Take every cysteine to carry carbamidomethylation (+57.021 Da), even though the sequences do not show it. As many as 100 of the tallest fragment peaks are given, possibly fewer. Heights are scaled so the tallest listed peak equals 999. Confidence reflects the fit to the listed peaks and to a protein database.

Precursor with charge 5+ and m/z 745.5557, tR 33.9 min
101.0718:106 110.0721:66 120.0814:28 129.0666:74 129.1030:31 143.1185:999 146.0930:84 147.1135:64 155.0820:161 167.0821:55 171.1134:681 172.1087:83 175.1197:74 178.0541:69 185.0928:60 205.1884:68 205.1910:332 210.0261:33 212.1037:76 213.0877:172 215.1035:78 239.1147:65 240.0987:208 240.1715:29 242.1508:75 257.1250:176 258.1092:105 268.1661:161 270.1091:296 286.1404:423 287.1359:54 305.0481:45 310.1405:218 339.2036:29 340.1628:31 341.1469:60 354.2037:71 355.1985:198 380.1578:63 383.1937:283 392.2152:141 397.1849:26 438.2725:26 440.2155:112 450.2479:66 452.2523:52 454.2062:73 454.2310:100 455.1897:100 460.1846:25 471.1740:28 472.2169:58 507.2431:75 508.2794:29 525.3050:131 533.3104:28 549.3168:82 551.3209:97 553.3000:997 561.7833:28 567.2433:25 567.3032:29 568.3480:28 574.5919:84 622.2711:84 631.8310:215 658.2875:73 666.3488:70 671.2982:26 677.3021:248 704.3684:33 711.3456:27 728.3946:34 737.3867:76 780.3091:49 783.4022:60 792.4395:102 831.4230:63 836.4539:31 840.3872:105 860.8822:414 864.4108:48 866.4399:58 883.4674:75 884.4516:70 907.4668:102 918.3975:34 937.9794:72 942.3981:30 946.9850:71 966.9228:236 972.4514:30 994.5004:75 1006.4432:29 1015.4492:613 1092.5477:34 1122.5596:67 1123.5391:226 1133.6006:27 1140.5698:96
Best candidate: CPSKAVDPGLPSVKQEPPDPEEDKEENKDDSASK via the M+1 peak
P(correct): 70%
Could also be: CPSKAVDPGLPSVKQ[+0.9840]EPPDPEEDKEENKDDSASK, probability 15%
A deamidated peptide is hard to tell from a heavier isotope of the unmodified one.
Taxon: Homo sapiens
Measured neutral mass: 3722.742 Da (M+1 peak)
Fragment annotation under the best match:
y1: 147.11
y4: 392.22
y5: 507.24
y6: 622.27
y8: 864.41
y15^2: 860.88
y16^2: 918.40
y17^2: 966.92
y18^2: 1015.45
y18^3: 677.30
b11: 1122.56
b11^2: 561.78
y1-18: 129.10
y18-18^2: 1006.44
Imm-Q: 101.07

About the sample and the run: The sample analysed here came from Homo sapiens. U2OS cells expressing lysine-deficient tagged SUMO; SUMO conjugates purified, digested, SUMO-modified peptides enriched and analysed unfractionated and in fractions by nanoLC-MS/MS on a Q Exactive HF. Sample conditions: strain: U2OS; material: cells; method: Q Exactive HF; fraction: F2. Ion dissociation was performed by HCD.